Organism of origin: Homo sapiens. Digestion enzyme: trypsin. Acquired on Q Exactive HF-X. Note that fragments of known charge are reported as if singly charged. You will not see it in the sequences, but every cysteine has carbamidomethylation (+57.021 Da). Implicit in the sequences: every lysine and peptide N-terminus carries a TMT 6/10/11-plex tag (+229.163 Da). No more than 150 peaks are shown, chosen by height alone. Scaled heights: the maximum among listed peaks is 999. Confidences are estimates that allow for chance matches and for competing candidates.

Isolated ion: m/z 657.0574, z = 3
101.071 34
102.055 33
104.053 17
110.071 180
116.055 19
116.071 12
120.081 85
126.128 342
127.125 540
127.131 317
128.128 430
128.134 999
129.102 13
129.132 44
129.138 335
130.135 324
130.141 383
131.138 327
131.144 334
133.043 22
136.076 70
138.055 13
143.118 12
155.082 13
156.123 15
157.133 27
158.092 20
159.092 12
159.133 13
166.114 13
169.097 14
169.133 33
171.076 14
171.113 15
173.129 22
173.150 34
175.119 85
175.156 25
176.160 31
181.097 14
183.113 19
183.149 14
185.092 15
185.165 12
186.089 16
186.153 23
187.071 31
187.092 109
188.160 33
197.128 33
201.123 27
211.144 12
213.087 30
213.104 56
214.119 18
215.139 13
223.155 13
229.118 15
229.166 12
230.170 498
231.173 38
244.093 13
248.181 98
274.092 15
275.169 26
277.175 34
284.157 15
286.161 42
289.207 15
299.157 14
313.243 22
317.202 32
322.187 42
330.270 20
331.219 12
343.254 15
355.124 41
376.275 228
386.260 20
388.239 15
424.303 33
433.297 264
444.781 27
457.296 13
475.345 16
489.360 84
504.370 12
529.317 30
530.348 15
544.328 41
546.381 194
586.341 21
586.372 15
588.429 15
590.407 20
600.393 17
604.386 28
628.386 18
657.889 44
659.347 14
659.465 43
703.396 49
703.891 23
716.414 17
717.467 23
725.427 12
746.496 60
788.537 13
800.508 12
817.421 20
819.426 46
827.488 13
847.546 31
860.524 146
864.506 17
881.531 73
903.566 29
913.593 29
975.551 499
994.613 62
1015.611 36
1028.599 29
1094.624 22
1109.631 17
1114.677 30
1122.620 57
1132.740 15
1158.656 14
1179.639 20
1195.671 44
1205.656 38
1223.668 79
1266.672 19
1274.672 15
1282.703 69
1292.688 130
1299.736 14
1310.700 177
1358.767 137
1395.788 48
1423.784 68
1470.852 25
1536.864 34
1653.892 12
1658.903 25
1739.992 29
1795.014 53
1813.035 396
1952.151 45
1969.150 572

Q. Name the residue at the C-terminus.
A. Lysine, symbol K.

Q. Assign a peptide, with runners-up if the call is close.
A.
* SAKDDFTSIIGK 0.99

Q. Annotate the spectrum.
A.
| m/z | ion |
|---|---|
| 128.13 | reporter |
| 1969.15 | precursor |
| 127.13 | reporter |
| 975.55 | b5 |
| 230.17 | cleaved tag |
| 128.13 | reporter |
| 130.14 | reporter |
| 126.13 | reporter |
| 129.14 | reporter |
| 131.14 | reporter |
| 131.14 | reporter |
| 130.14 | reporter |
| 127.13 | reporter |
| 433.30 | y2 |
| 376.28 | y1 |
| 546.38 | y3 |
| 1310.70 | b8 |
| 860.52 | b4 |
| 1292.69 | b8-18 |
| 120.08 | imm F |
| 1223.67 | b7 |
| 1282.70 | a8 |
| 1423.78 | b9 |
| 994.61 | y7 |
| 746.50 | y5 |
| 1122.62 | b6 |
| 703.40 | b9-18(2+) |
| 1395.79 | a9 |
| 1195.67 | a7 |
| 129.13 | reporter |
| 659.47 | y4 |
| 544.33 | AKD internal |
| 231.17 | cleaved tag M+1 |
| 1205.66 | b7-18 |
| 1536.86 | b10 |
| 317.20 | b1 |
| 847.55 | y6 |
| 703.89 | b9-18(2+) M+1 |
| 1094.62 | a6 |
| 1109.63 | y8 |
| 388.24 | b2 |
| 289.21 | a1 |

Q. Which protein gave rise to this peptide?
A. NBAS subunit of NRZ tethering complex (NBAS, A2RRP1), residues 113 to 124.

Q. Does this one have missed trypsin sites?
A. 1; cleavage was missed after K3.

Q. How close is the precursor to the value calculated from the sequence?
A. Calculated m/z: 657.0573; error: +0.2 ppm.

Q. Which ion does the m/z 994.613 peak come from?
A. What appears at m/z 994.613 is y7, namely the last 7 residues (FTSIIGK), charge 1+.